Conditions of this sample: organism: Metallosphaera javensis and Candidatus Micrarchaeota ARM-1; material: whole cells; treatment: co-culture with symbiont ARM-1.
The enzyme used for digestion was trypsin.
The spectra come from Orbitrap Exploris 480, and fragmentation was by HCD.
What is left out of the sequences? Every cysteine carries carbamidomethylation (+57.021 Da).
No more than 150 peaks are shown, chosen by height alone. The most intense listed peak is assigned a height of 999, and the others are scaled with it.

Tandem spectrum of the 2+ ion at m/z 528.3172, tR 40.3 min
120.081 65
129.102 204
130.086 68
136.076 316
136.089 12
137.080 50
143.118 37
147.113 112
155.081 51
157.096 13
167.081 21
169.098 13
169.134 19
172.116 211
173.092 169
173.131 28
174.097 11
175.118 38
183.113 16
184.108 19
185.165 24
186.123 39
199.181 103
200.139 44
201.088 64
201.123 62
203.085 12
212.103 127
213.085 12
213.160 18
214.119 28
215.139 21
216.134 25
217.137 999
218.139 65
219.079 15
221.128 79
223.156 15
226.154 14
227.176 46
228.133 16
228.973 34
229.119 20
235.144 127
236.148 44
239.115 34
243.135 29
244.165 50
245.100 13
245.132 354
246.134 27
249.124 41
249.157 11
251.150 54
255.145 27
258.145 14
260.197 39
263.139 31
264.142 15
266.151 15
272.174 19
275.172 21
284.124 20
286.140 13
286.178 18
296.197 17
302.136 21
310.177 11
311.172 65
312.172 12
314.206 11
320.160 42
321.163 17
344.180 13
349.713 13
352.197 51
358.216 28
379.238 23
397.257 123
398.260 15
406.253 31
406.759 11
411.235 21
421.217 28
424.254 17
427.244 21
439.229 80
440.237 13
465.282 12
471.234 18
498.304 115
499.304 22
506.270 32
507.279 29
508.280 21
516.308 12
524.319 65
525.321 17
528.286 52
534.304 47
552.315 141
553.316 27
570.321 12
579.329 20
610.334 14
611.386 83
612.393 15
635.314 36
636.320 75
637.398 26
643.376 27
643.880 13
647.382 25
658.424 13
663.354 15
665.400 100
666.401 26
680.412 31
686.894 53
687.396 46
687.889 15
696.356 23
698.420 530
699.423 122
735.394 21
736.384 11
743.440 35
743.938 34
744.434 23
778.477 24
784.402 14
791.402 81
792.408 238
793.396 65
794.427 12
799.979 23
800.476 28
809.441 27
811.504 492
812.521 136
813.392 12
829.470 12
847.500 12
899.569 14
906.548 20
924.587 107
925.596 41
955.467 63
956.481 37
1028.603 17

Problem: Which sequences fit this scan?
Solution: MLISLTHLK (almost certain, 99%)

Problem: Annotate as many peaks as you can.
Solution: 147.11 [y1]; 260.20 [y2]; 397.26 [y3]; 498.30 [y4]; 611.39 [y5]; 698.42 [y6]; 349.71 [y6 2+]; 811.50 [y7]; 406.25 [y7 2+]; 924.59 [y8]; 245.13 [b2]; 358.22 [b3]; 129.10 [y1-H2O]; 130.09 [y1-NH3]; 680.41 [y6-H2O]; 217.14 [a2]; 183.11 [internal IS-H2O]; 199.18 [internal LI-CO]; 201.12 [internal IS]; 215.14 [internal LT]; 223.16 [internal HL-CO]; 227.18 [internal LI]; 239.12 [internal TH]; 251.15 [internal HL]; 296.20 [internal LIS-H2O]; 314.21 [internal LIS]; 352.20 [internal LTH]; 439.23 [internal SLTH]; 465.28 [internal LTHL]; 218.14 [a2 isotope]; 246.13 [b2 isotope]; 398.26 [y3 isotope]; 499.30 [y4 isotope]; 612.39 [y5 isotope]; 699.42 [y6 isotope]; 925.60 [y8 isotope]
Probably mixed in: VYGVEFSPR [z=2] - 175.12 [y1]; 263.14 [b2]; 272.17 [y2]; 320.16 [b3]; 506.27 [y4]; 635.31 [y5]; 791.40 [y7]